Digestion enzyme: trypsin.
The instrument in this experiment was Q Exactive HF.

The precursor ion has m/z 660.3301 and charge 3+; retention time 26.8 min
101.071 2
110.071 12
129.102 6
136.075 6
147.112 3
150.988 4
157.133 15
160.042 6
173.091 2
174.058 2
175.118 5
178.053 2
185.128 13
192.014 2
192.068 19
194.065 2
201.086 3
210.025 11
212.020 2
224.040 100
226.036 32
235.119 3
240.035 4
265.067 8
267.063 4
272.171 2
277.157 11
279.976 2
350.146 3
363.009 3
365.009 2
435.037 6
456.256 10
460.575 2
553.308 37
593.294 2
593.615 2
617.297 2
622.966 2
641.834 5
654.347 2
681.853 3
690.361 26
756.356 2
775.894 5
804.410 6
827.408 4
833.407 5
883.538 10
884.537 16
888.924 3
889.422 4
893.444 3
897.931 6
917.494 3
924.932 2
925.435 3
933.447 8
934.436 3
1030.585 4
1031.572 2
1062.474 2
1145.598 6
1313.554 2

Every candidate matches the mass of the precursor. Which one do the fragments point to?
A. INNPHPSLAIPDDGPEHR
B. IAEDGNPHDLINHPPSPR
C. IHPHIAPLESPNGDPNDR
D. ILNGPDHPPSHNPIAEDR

B
Totals of matched b and y ions: 2 for A, 17 for B, 2 for C and 2 for D.

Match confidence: 0.99
Peak assignments: {"H immonium": 110.071, "a2": 157.133, "y1": 175.118, "b2": 185.128, "y2": 272.171, "y5++": 277.157, "internal PHD": 350.146, "y4": 456.256, "y5": 553.308, "y11++": 641.834, "y12-NH3++": 681.853, "y6": 690.361, "y14++": 775.894, "y7": 804.410, "y15++": 833.407, "y16-H2O++": 888.924, "y16-NH3++": 889.422, "y16++": 897.931, "y8": 917.494, "y17-NH3++": 924.932, "y17-NH3++ 13C": 925.435, "y17++": 933.447, "y9": 1030.585, "b10": 1062.474, "y10": 1145.598}